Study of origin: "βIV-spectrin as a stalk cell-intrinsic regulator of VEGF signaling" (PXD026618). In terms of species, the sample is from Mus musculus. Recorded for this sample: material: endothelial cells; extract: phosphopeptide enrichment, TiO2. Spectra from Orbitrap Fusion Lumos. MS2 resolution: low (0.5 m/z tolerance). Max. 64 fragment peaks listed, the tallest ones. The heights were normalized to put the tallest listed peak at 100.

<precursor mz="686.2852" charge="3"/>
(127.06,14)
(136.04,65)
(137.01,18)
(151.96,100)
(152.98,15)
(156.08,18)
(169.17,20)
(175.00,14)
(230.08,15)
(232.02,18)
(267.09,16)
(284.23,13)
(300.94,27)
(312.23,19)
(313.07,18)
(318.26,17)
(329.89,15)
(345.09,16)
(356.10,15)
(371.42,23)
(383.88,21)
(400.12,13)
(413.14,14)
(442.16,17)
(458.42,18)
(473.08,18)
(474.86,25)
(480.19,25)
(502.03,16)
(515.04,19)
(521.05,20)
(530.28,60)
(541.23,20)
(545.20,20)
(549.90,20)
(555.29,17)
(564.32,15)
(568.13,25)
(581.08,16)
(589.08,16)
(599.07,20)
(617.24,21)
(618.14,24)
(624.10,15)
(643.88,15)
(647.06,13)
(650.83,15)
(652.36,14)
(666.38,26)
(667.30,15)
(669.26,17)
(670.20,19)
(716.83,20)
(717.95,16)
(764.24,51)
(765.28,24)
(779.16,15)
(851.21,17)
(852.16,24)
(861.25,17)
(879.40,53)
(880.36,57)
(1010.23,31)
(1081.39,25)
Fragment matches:
y1 +R	175.00
y2 +G	232.02
y3 +I	345.09
y4 +Q	473.08
y5 +G	530.28
y6 +S	617.24
y8 +DF	879.40
y9 +M	1010.23
y10 +A	1081.39
y15^2	852.16
b2 +S(ph)V	267.09
b11^2 or y12^2	647.06
y7 or b13^2	764.24
Shortlist:
#1 S(ph)VSENS(ph)LVAMDFSGQIGR, probability 0.45
#2 S(ph)VS(ph)ENSLVAMDFSGQIGR, probability 0.45
#3 SVS(ph)ENS(ph)LVAMDFSGQIGR, probability 0.10